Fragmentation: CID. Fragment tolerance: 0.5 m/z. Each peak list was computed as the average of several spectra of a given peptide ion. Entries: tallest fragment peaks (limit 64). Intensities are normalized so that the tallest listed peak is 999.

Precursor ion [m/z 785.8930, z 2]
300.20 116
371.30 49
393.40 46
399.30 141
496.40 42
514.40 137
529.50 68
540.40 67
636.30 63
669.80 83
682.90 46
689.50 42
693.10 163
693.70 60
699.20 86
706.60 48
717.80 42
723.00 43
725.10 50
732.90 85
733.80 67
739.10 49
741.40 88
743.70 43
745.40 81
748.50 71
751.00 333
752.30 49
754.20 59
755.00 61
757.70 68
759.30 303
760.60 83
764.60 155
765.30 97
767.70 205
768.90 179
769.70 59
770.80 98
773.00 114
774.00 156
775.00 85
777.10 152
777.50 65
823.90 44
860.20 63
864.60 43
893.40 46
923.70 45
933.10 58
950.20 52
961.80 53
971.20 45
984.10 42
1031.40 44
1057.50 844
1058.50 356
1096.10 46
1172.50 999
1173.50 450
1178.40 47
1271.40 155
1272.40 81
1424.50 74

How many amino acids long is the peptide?
Residues: 13.

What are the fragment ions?
b3+ 300.20, a4+ 371.30, y3+ 393.40, b4+ 399.30, b5-H2O+ 496.40, b5+ 514.40, y8++ 529.50, y4+ 540.40, y10++ 636.30, y11++ 693.10, p-H2O++ 777.10, b9+ 1031.40, y8+ 1057.50, y8+ isotope 1058.50, y9+ 1172.50, y9+ isotope 1173.50, b10+ 1178.40, y10+ 1271.40, y10+ isotope 1272.40, b12+ 1424.50

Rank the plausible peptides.
GELVDPYQEFFVK (high, 99%)

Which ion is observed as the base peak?
You are looking at y9+ at m/z 1172.50, which corresponds to the last 9 residues (DPYQEFFVK), charge 1+.

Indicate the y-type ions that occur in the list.
y3, y4, y8, y9, y10 and y11.

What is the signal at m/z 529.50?
The identity of the m/z 529.50 peak is y8++: the last 8 residues (PYQEFFVK), charge 2+.